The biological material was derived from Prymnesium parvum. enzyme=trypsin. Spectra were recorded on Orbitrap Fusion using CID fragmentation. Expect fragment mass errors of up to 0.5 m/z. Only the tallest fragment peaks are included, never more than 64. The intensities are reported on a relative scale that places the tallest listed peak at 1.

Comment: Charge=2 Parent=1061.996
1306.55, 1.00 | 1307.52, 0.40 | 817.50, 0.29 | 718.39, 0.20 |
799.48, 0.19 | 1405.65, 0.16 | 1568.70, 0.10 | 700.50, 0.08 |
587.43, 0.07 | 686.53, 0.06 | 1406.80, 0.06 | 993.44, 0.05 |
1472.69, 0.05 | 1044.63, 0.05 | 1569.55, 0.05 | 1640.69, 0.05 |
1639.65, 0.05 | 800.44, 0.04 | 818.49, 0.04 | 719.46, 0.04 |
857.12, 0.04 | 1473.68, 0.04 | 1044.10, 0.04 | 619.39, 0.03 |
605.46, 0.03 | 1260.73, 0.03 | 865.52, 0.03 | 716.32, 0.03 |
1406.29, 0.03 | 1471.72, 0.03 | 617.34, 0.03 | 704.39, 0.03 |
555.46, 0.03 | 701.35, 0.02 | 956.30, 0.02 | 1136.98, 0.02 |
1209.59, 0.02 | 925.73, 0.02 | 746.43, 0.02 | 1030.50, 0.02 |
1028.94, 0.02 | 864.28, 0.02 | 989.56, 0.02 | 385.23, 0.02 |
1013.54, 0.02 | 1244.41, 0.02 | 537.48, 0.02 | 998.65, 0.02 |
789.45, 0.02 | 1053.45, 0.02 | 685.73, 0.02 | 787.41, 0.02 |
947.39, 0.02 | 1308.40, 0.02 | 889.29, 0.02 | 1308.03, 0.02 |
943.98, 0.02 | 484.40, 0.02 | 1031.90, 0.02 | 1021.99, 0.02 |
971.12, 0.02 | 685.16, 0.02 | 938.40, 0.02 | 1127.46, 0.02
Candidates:
#1 VLTAVAYVPSEEGGADEEMR - good
Modifications: none
Molecular formula: C90H143N23O34S
Share of listed intensity explained: 71%
Bond coverage: 8 of 19
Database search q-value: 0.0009
Protein match: Inositol 1,4,5-trisphosphate receptor (AB1Y20_010572, A0AB34IS99)
Measured neutral mass: 2121.977 Da
Stretches of unproven order: V1-A4, S10-E11, G13-R20
Interpreted peaks:
- b4, 385.23
- b6-H2O, 537.48
- b6, 555.46
- y11++, 605.46
- b7-H2O, 700.50
- b7-H2O isotope, 701.35
- b7, 718.39
- b7 isotope, 719.46
- b8-H2O, 799.48
- b8, 817.50
- b8 isotope, 818.49
- y8, 864.28
- y9, 993.44
- y11, 1209.59
- y12, 1306.55
- y12 isotope, 1307.52
- y13, 1405.65
- y14, 1568.70
- y14 isotope, 1569.55
- y15, 1639.65
- y15 isotope, 1640.69